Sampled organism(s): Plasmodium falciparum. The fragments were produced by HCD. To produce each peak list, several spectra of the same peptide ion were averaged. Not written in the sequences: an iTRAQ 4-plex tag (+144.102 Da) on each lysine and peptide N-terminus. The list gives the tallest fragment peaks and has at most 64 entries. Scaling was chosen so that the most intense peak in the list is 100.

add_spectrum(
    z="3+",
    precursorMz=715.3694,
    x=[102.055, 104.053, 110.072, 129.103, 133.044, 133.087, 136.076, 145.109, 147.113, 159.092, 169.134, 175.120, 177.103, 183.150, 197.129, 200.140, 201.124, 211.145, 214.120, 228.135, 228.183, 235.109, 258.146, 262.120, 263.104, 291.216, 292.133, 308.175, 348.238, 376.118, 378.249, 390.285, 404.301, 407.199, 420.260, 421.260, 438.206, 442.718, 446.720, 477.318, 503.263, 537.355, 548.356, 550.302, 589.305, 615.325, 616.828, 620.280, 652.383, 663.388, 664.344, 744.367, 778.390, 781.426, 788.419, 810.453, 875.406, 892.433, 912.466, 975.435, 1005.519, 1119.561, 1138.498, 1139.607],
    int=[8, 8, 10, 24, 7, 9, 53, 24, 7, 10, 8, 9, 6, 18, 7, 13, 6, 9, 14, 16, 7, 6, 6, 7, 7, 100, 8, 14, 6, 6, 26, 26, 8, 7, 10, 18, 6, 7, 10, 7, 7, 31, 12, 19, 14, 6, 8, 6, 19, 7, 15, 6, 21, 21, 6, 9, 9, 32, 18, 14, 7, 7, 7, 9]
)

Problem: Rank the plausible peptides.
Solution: YIENNNINLMEDFVK (prob. 0.99)

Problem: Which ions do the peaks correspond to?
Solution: y1 = 291.216, imm Y = 136.076, b6 = 892.433, y3 = 537.355, y2 = 390.285, intact tag = 145.109, y5 = 781.426, b5 = 778.390, b3 = 550.302, y4 = 652.383, y6 = 912.466, b2 = 421.260, NI internal = 228.135, b4 = 664.344, b1 = 308.175, NI-CO internal = 200.140, b6-NH3 = 875.406, imm E = 102.055, imm M = 104.053, b8 = 1119.561, DF internal = 263.104, b7 = 1005.519, MED internal = 376.118, DF-CO internal = 235.109